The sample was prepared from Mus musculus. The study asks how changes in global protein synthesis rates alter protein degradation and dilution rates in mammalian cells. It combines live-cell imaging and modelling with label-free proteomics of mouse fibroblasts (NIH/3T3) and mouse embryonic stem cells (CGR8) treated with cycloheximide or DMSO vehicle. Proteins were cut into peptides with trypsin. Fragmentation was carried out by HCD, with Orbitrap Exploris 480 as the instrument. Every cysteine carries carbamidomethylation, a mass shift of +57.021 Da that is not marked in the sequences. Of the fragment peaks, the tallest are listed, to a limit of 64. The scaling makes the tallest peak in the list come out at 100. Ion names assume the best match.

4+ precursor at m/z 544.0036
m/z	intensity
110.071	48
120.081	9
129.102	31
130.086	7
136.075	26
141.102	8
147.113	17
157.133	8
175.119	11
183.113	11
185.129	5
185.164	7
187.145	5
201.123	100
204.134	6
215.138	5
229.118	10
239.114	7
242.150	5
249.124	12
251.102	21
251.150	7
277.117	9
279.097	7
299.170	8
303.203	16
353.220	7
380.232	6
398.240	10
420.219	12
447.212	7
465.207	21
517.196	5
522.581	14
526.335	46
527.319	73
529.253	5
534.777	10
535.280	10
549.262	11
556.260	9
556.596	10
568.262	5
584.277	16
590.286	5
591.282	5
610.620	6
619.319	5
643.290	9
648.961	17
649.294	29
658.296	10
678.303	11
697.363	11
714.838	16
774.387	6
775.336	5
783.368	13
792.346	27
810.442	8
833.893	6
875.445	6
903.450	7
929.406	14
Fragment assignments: 175.12 [y1 +R] | 420.22 [y4 +SAS] | 549.26 [y5 +E] | 678.30 [y6 +E] | 792.35 [y7 +N] | 929.41 [y8 +H] | 465.21 [y8²⁺] | 529.25 [y9²⁺ +K] | 658.30 [y11²⁺ +EE] | 714.84 [y12²⁺ +L] | 783.37 [y13²⁺ +H] | 522.58 [y13³⁺] | 833.89 [y14²⁺ +T] | 556.26 [y14³⁺] | 610.62 [y15³⁺ +Y] | 648.96 [y16³⁺ +D] | 229.12 [b2 +DL] | 649.29 [y11-H2O²⁺] | 201.12 [a2] | 239.11 [internal TH] | 251.10 [internal DY-CO] | 251.15 [internal HL] | 279.10 [internal DY] | 110.07 [imm. H] | 136.08 [imm. Y] | 556.60 [y14³⁺ 13C]
Likeliest peptide: DLDYTHLEEKHNEESASR
Estimated confidence: 90%
Mods: none
Elemental formula: C90H137N27O36
Monoisotopic mass: 2171.9720 Da
Bonds covered: 13 of 17
Source protein: Early endosome antigen 1 (Eea1, Q8BL66)
Location: 315-332
Protein's organism: Mus musculus
Order taken from the database: D1-L2, S15-S17